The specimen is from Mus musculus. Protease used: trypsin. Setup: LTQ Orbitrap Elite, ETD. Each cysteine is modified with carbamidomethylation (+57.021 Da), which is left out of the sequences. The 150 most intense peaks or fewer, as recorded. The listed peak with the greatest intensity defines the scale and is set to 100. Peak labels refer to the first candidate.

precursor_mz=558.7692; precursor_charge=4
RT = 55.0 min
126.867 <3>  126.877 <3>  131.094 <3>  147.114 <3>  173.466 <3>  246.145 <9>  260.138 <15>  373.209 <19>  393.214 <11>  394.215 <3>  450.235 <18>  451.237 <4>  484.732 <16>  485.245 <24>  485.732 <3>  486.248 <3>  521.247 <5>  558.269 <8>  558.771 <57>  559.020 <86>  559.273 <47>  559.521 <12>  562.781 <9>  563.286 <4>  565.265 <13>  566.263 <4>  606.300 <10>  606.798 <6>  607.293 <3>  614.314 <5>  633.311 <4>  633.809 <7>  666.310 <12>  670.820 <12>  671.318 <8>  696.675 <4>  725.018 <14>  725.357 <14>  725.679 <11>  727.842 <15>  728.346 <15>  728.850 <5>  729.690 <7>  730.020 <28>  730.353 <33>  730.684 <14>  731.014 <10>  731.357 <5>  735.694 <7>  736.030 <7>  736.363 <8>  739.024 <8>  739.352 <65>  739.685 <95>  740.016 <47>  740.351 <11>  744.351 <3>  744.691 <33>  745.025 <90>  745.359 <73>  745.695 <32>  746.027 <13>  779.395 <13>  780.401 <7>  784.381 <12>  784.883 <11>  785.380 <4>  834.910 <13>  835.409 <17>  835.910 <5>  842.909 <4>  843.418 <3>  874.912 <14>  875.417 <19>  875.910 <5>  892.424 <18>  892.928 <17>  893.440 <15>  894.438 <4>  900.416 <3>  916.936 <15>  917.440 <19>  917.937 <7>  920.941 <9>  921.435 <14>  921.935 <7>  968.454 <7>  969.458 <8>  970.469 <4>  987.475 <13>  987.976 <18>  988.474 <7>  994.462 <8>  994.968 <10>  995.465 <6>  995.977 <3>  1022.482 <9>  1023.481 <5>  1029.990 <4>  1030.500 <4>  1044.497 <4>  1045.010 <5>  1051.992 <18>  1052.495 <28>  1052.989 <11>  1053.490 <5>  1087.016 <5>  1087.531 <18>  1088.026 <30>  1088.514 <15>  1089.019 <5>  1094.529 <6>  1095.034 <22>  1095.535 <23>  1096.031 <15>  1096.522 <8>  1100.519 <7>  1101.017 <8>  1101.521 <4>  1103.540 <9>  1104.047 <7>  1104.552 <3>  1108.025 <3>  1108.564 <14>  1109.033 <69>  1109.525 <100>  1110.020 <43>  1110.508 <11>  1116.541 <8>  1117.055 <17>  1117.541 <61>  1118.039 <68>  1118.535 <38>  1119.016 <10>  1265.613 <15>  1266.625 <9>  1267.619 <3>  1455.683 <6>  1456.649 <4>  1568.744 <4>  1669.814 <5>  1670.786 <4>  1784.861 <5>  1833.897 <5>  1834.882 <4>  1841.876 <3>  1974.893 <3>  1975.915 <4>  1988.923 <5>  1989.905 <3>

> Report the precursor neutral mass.
2231.048 Da, found by subtracting 1.00728 from the m/z and multiplying the difference by 4.

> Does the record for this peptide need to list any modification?
The answer is no.

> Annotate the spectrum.
147.114 (y1 +K), 373.209 (y3 +PE), 131.094 (z1 +K), 260.138 (z2 +E), 485.245 (z4 +QP), 968.454 (z8), 484.732 (z8^2), 562.781 (z9^2 +R), 606.300 (z10^2 +S), 670.820 (z11^2 +E), 784.381 (z13^2 +LN), 834.910 (z14^2 +T), 892.424 (z15^2 +D), 920.941 (z16^2 +G), 994.462 (z17^2 +F), 246.145 (c2 +EV), 393.214 (c3 +F), 450.235 (c4 +G), 565.265 (c5 +D), 666.310 (c6 +T), 779.395 (c7 +L), 1022.482 (c9 +NE), 1265.613 (c11 +SR), 633.311 (c11^2), 874.912 (c15^2), 987.475 (c17^2 +QP), 1051.992 (c18^2 +E), 1455.683 (z12+H), 1669.814 (z14+H), 1841.876 (z16+H), 1988.923 (z17+H), 558.771 (parent^4), 744.691 (parent^3), 394.215 (c3 M+1), 451.237 (c4 M+1), 486.248 (z4 M+1), 559.020 (parent^4 M+1), 559.273 (parent^4 M+2), 559.521 (parent^4 M+3), 563.286 (z9^2 M+1), 566.263 (c5 M+1), 606.798 (z10^2 M+1), 671.318 (z11^2 M+1), 780.401 (c7 M+1), 784.883 (z13^2 M+1), 785.380 (z13^2 M+2), 835.409 (z14^2 M+1), 835.910 (z14^2 M+2), 875.417 (c15^2 M+1), 892.928 (z15^2 M+1), 921.435 (z16^2 M+1), 921.935 (z16^2 M+2), 969.458 (z8 M+1), 970.469 (z8 M+2), 987.976 (c17^2 M+1), 988.474 (c17^2 M+2), 994.968 (z17^2 M+1), 995.465 (z17^2 M+2), 1023.481 (c9 M+1), 1052.495 (c18^2 M+1), 1052.989 (c18^2 M+2), 1053.490 (c18^2 M+3), 1266.625 (c11 M+1), 1267.619 (c11 M+2)

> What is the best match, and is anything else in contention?
EVFGDTLNESRDPDRQPEK
Probability: 0.99

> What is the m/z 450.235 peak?
What appears at m/z 450.235 is c4, namely the first 4 residues (EVFG), charge 1+.

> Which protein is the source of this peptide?
BTB/POZ domain-containing protein KCTD8 (Kctd8, Q50H33), residues 249 to 267.